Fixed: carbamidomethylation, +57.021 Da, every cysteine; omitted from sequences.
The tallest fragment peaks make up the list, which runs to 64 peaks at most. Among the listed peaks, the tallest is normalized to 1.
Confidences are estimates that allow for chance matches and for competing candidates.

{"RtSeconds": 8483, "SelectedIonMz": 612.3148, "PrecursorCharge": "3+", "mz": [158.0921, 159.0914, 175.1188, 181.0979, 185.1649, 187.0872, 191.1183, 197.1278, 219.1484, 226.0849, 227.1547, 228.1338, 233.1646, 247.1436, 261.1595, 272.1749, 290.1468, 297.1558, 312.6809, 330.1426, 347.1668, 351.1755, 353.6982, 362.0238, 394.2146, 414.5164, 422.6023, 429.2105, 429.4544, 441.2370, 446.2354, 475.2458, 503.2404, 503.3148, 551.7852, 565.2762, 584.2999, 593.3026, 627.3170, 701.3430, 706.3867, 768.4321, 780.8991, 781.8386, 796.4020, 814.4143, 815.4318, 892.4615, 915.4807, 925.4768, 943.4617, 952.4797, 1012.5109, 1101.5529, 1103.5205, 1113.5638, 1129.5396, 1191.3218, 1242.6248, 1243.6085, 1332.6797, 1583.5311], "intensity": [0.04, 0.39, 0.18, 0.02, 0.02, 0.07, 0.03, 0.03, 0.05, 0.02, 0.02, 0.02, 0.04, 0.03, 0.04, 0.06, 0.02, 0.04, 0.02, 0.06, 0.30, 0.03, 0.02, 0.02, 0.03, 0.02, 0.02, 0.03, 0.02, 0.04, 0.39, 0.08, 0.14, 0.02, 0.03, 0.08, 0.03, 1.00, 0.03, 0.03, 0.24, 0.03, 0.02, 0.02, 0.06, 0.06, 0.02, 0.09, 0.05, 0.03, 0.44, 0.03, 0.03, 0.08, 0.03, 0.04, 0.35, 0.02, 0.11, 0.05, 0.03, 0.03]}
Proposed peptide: FAFHPTLEWIFVGDR (almost certain, 99%)
PTMs: none
Elemental formula: C90H123N21O21
Backbone bonds with an ion: 10 of 14
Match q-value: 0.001
Neutral mass: 1833.923 Da
Specificity: one end was not made by the enzyme
Assigned peaks: 158.0921 is y1-NH3; 159.0914 is immonium W; 175.1188 is y1; 191.1183 is a2; 219.1484 is int. FV-CO; 233.1646 is int. IF-CO; 247.1436 is int. FV; 261.1595 is int. IF; 290.1468 is y2; 297.1558 is y5(2+); 330.1426 is y3-NH3; 347.1668 is y3; 351.1755 is b6(2+); 353.6982 is y6(2+); 429.2105 is y4-NH3; 441.2370 is int. PTLE; 446.2354 is y4; 475.2458 is a4; 503.2404 is b4; 565.2762 is b9(2+); 593.3026 is y5; 627.3170 is int. PTLEW; 701.3430 is b6; 706.3867 is y6; 796.4020 is b7-H2O; 814.4143 is b7; 892.4615 is y7; 943.4617 is b8; 1101.5529 is a9; 1129.5396 is b9; 1242.6248 is b10; 1332.6797 is y11

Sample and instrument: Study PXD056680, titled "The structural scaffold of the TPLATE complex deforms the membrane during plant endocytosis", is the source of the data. Sample species: Arabidopsis thaliana. The proteins were cleaved with trypsin.